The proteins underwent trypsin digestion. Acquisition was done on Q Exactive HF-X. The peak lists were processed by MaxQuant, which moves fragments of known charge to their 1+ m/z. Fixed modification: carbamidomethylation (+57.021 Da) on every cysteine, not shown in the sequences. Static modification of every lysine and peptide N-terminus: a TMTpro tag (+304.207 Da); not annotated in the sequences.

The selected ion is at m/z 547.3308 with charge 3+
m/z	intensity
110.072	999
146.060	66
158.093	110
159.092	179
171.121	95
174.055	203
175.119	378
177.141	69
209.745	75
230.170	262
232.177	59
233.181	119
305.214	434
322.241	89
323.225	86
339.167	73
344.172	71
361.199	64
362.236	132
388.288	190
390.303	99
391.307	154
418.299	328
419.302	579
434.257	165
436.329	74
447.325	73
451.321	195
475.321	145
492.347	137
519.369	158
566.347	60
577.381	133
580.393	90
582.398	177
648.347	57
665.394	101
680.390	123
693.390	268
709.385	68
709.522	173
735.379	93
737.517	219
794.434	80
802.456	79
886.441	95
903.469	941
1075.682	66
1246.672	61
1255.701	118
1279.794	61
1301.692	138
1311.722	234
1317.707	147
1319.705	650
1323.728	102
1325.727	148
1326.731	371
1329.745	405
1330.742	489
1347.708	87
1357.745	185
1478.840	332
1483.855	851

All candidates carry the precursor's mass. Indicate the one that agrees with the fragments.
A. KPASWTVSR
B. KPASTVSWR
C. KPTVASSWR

Answer: B
Count of matched b and y ions: 5 for A, 7 for B and 5 for C.

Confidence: very strong
Identified fragments: y1-NH3 (158.093), W immonium (159.092), y1 (175.119), whole tag (305.214), y2-NH3 (344.172), y2 (361.199), y5 (648.347), a1 (709.522), y6 (735.379), b1 (737.517), y8-NH3 (886.441), y8 (903.469), b5-H2O (1075.682), b7 (1279.794)